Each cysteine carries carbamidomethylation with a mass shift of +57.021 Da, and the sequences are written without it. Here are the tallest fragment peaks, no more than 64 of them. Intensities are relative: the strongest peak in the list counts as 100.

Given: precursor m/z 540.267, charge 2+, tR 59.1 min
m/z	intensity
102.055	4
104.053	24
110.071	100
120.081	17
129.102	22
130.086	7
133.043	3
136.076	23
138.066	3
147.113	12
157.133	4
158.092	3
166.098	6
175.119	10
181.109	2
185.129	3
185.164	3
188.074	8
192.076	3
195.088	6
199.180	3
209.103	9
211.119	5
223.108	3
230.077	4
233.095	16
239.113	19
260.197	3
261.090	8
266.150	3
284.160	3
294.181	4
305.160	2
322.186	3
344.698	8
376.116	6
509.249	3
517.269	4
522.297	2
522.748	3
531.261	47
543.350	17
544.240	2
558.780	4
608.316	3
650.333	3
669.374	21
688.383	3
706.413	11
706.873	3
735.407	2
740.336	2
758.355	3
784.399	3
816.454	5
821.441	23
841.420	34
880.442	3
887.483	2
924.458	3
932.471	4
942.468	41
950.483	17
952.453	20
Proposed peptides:
1) HTGDFSLFR (very high, 99%)
Modifications: none; Chemical formula: C49H70N14O14; Theoretical neutral mass: 1078.5196 Da; Intensity explained: 48%; Cleavages seen: 6 of 8; Precursor neutral mass: 1078.519 Da; Order not shown by the fragments: F5-L7
Peak annotations:
102.055	4	n/a
104.053	24	n/a
110.071	100	imm. H
120.081	17	imm. F
129.102	22	n/a
130.086	7	n/a
133.043	3	n/a
136.076	23	n/a
138.066	3	n/a
147.113	12	n/a
157.133	4	n/a
158.092	3	y1-17
166.098	6	n/a
175.119	10	y1
181.109	2	n/a
185.129	3	n/a
185.164	3	n/a
188.074	8	n/a
192.076	3	n/a
195.088	6	n/a
199.180	3	n/a
209.103	9	n/a
211.119	5	a2
223.108	3	n/a
230.077	4	n/a
233.095	16	n/a
239.113	19	b2
260.197	3	n/a
261.090	8	n/a
266.150	3	n/a
284.160	3	n/a
294.181	4	n/a
305.160	2	y2-17
322.186	3	y2
344.698	8	n/a
376.116	6	n/a
509.249	3	n/a
517.269	4	n/a
522.297	2	n/a
522.748	3	n/a
531.261	47	prec-18(2+)
543.350	17	n/a
544.240	2	n/a
558.780	4	n/a
608.316	3	n/a
650.333	3	n/a
669.374	21	y5
688.383	3	n/a
706.413	11	n/a
706.873	3	n/a
735.407	2	n/a
740.336	2	b7-18
758.355	3	b7
784.399	3	y6
816.454	5	n/a
821.441	23	n/a
841.420	34	y7
880.442	3	n/a
887.483	2	n/a
924.458	3	y8-18
932.471	4	n/a
942.468	41	y8
950.483	17	n/a
952.453	20	n/a
Likely also present: MEDYPSVLK, charge 2, m/z 541.26; its peaks: y1 147.11, y2 260.20, b2 261.09, b3 376.12, y5 543.35, y6 706.41, y7 821.44, y8 950.48

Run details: Proteins were digested with trypsin. Recorded with HCD fragmentation (instrument: Orbitrap Exploris 480).